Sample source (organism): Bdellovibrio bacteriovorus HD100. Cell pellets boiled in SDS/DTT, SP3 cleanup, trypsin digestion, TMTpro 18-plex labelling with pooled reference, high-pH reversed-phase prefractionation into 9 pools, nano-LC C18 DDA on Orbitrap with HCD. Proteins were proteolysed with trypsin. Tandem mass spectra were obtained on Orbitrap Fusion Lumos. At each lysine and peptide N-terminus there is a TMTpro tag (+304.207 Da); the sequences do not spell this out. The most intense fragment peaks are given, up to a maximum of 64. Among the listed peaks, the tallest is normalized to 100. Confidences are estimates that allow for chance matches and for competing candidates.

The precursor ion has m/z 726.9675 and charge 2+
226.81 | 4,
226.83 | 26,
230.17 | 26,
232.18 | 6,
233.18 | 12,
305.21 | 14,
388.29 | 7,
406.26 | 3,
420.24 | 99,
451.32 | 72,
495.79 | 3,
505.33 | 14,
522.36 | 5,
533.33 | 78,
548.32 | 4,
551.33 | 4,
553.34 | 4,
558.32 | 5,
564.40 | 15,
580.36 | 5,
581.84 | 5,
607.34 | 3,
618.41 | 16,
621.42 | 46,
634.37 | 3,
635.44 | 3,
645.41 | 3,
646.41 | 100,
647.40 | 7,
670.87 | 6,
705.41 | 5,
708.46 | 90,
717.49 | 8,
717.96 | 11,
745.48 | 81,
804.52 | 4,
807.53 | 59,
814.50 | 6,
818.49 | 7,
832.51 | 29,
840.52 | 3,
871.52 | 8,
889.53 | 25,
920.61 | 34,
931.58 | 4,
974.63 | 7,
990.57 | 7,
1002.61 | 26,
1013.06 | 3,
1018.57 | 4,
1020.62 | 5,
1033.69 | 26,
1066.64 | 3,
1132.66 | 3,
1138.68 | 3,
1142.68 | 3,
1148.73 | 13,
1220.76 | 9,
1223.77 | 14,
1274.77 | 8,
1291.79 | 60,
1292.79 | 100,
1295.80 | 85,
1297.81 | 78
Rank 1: DIIVSGLK (99%)
Mods: only the fixed ones; Formula: C54[13C]14H119N11[15N]4O18; Theoretical neutral mass: 1451.9209 Da; Precursor mass error: -0.3 ppm; Intensity explained: 60%; Source protein: Glutamine--fructose-6-phosphate aminotransferase [isomerizing] (glmS, Q6MHW0); Protein positions: 15-22; Protein's organism: Bdellovibrio bacteriovorus; Order taken from the database: none
Identified fragments: y1 = 451.32, y2 = 564.40, y3 = 621.42, y4 = 708.46, y5 = 807.53, y6 = 920.61, y7 = 1033.69, b1 = 420.24, b2 = 533.33, b3 = 646.41, b4 = 745.48, b5 = 832.51, b6 = 889.53, b7 = 1002.61, b5-H2O = 814.50, b6-H2O = 871.52, a2 = 505.33, a3 = 618.41, a4 = 717.49, a5 = 804.52, precursor-H2O++ = 717.96, cleaved tag = 305.21
Probably co-isolated: TVEAILAK (2+), giving y2 = 522.36, b3 = 634.37, y3 = 635.44, b4 = 705.41, b5 = 818.49, b6 = 931.58